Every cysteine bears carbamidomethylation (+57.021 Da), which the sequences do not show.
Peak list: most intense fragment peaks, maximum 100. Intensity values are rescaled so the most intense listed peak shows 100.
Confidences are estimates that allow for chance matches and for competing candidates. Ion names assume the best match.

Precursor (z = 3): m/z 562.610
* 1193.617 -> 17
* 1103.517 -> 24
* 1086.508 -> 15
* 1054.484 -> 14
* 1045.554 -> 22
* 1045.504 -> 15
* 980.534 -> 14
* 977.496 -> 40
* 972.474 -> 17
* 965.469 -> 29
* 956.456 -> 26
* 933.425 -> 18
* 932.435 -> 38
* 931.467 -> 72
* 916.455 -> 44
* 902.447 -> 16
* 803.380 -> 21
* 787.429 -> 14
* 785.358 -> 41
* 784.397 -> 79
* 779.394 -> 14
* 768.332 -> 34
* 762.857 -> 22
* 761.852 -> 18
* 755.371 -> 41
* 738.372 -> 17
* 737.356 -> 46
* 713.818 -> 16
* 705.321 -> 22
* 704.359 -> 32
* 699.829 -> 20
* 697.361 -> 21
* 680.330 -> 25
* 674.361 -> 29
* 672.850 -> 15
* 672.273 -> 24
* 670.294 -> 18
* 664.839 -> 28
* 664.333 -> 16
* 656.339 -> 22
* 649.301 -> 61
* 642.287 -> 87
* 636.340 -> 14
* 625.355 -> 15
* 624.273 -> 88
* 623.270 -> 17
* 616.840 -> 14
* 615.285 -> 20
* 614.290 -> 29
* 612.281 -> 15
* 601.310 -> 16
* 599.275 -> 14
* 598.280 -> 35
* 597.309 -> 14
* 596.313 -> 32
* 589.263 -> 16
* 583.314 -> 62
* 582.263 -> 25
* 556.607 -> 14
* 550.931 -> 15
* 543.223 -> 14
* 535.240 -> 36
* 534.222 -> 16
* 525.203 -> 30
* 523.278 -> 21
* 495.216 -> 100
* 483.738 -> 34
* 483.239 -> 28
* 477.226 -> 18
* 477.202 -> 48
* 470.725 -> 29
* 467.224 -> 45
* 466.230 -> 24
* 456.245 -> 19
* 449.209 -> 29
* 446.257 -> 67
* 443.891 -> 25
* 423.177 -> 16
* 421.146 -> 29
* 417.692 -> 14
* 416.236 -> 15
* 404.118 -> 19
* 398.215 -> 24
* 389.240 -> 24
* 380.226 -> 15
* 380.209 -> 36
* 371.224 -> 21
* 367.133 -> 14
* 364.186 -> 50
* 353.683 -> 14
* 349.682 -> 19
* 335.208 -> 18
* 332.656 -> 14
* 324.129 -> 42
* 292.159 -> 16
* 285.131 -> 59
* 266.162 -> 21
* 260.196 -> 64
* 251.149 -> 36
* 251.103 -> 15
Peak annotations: 251.149 [internal LH] | 260.196 [y2] | 292.159 [y5²⁺] | 324.129 [internal HGE] | 371.224 [y3-H2O] | 389.240 [y3] | 398.215 [internal LHF] | 446.257 [y4] | 466.230 [y8²⁺] | 467.224 [a4] | 477.202 [b4-H2O] | 495.216 [b4] | 556.607 [precursor-H2O³⁺] | 583.314 [y5] | 596.313 [y10²⁺] | 612.281 [b10-NH3²⁺] | 614.290 [a5] | 624.273 [b5-H2O] | 642.287 [b5] | 649.301 [b11²⁺] | 656.339 [y11-NH3²⁺] | 664.839 [y11²⁺] | 680.330 [y6-NH3] | 697.361 [y6] | 705.321 [b12-NH3²⁺] | 713.818 [b12²⁺] | 737.356 [b6-H2O] | 755.371 [b6] | 761.852 [b13-NH3²⁺] | 784.397 [y7] | 902.447 [b7] | 931.467 [y8] | 1086.508 [b9-NH3] | 1103.517 [b9]
Proposed peptide: EDLHFLFSNHGEIK, probability 0.99
Theoretical neutral mass: 1684.8209 Da
Explained intensity: 47%
Bonds covered: 10 of 13
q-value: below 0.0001
Protein: Lupus La protein homolog (Ssb, P32067)
Organism: Mus musculus

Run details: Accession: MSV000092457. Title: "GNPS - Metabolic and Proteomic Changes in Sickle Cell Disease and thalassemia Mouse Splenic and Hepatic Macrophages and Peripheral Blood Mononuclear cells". The origin of the sample is Mus musculus. Sample details: material: spleen macrophages; health: beta-thalassemia; genotype: Hbbth3/+ (heterozygous beta1/beta2 globin deletion). The protease here was trypsin. Mass spectrometer used: timsTOF Pro 2.